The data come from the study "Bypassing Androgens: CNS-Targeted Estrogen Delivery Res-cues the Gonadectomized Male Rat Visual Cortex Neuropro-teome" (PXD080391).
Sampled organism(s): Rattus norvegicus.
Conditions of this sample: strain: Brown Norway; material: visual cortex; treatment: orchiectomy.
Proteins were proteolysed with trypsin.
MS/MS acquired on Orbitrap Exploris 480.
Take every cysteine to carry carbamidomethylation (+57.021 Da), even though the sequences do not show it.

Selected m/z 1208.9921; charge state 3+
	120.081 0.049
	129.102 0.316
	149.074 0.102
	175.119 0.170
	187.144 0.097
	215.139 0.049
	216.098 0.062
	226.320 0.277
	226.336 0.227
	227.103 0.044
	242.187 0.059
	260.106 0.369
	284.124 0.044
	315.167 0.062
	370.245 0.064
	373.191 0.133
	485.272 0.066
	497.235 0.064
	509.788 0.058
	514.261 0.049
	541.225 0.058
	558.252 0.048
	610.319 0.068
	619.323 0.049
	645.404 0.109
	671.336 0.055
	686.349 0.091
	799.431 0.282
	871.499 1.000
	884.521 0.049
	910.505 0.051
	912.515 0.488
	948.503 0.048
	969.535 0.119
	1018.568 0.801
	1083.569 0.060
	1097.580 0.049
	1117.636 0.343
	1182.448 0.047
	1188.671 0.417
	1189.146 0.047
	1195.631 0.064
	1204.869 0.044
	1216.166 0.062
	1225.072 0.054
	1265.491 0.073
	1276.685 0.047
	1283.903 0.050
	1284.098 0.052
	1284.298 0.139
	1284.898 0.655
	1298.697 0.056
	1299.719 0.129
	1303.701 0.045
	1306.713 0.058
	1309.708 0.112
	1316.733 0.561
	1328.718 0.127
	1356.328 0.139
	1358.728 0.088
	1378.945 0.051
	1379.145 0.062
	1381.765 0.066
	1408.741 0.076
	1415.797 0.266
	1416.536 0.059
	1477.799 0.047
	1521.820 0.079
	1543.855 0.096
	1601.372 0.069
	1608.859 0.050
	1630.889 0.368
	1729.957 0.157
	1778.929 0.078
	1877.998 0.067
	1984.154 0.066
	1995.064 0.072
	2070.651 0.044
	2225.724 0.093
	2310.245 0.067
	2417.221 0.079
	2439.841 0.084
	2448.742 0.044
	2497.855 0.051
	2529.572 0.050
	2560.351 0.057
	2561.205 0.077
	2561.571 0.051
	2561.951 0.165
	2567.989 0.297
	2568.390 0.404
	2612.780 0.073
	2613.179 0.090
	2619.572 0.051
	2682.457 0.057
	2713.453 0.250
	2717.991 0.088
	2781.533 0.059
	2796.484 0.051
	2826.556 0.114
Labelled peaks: 120.081 immonium F, 175.119 y1, 187.144 internal LT-CO, 215.139 internal LT, 216.098 internal SQ, 227.103 internal PE, 242.187 b2, 284.124 internal GPE, 315.167 internal SNL, 370.245 b3, 485.272 b4, 509.788 y9++, 645.404 y6, 686.349 b6, 799.431 b7, 871.499 y8, 884.521 a8, 912.515 b8, 948.503 b19++, 969.535 b9, 1018.568 y9, 1117.636 y10, 1188.671 y11, 1195.631 b11, 1316.733 y12, 1328.718 y26++, 1408.741 b14, 1415.797 y13, 1521.820 b15, 1543.855 y14, 1608.859 b16, 1630.889 y15, 1729.957 y16, 1778.929 b18-H2O, 1877.998 b19-H2O, 1995.064 b20, 2713.453 y27, 2826.556 y28
Candidate: IKQDSNLIGPEGGVLSSTVVSQVQAVFPEGALTKR (99%)
Modifications: none; Molecular formula: C159H266N44O52; Monoisotopic mass: 3623.9523 Da; Precursor error: +0.6 ppm; Explained intensity: 53%; Backbone bonds with an ion: 22 of 34; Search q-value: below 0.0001